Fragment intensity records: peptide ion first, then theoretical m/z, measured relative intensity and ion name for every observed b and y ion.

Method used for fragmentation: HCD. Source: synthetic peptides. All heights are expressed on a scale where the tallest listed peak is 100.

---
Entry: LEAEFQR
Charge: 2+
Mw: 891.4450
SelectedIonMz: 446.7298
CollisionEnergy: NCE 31
mz: [175.119, 243.134, 303.178, 314.171, 450.246, 579.289, 650.326, 779.368]
I: [22, 51, 8, 2, 29, 19, 100, 21]
label: ["y1", "b2", "y2", "b3", "y3", "y4", "y5", "y6"]

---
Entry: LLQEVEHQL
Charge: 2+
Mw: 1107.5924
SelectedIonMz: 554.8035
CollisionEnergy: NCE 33
mz: [132.102, 227.175, 260.160, 313.169, 355.234, 397.219, 441.719, 484.277, 498.261, 526.262, 625.330, 754.373, 882.432, 977.505, 995.516]
I: [27, 59, 18, 12, 20, 100, 7, 10, 5, 53, 48, 80, 73, 6, 29]
label: ["y1", "b2", "y2", "y5++", "b3", "y3", "y7++", "b4", "y8++", "y4", "y5", "y6", "y7", "b8", "y8"]

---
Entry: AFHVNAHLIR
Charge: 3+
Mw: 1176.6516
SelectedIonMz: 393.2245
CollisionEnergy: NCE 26
mz: [175.119, 219.113, 269.677, 288.203, 305.195, 356.172, 362.217, 389.193, 401.287, 411.751, 455.240, 480.280, 538.346, 553.815, 569.283, 609.383, 640.320, 723.426, 822.494]
I: [17, 8, 22, 23, 8, 15, 18, 5, 65, 46, 3, 100, 18, 6, 6, 14, 8, 54, 22]
label: ["y1", "b2", "y4++", "y2", "y5++", "b3", "y6++", "b7++", "y3", "y7++", "b4", "y8++", "y4", "y9++", "b5", "y5", "b6", "y6", "y7"]

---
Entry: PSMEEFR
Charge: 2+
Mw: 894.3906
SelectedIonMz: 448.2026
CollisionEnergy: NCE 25
mz: [175.119, 185.092, 316.133, 322.187, 445.175, 451.230, 574.218, 580.273, 711.313, 798.345]
I: [3, 22, 2, 14, 3, 8, 4, 18, 54, 100]
label: ["y1", "b2", "b3", "y2", "b4", "y3", "b5", "y4", "y5", "y6"]